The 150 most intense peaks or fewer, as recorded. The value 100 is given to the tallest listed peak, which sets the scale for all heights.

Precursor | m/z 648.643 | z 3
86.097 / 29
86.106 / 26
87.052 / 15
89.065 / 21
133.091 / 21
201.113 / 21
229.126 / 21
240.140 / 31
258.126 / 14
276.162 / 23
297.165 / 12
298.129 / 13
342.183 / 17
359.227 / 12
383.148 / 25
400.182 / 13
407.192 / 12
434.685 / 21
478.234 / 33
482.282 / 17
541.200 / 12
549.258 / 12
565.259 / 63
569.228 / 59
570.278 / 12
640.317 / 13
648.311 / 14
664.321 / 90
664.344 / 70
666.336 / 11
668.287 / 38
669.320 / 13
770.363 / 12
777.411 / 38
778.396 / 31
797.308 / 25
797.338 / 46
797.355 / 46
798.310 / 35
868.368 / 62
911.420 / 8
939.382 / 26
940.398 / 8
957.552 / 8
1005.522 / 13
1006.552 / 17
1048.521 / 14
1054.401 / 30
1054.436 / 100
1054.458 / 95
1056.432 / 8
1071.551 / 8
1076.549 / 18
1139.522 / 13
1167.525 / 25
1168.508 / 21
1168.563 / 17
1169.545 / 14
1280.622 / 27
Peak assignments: 407.192 [y3 +MEK], 478.234 [y4 +A], 565.259 [y5 +S], 664.344 [y6 +V], 777.411 [y7 +I], 1005.522 [y9 +DL], 1076.549 [y10 +A], 383.148 [b3 +(+57.02)-HMG], 569.228 [b4 +W], 668.287 [b5 +V], 797.338 [b6 +E], 868.368 [b7 +A], 434.685 [b7^2+], 1054.436 [b9 +AD], 1167.525 [b10 +L], 1280.622 [b11 +I], 298.129 [a2], 1139.522 [a10], 86.097 [imm(L/I)]
Peptide: (+57.02)-HMGWVEAADLIVSAMEK
Certainty: low, 40%
Next best: H(+57.02)MGWVEAADLIVSAMEK (very low, 30%)
The site of the modification is ambiguous.
Precursor neutral mass: 1942.907 Da

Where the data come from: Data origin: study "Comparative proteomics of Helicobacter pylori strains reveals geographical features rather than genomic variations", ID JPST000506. Sample conditions: organism: Helicobacter pylori. The sample was digested using trypsin.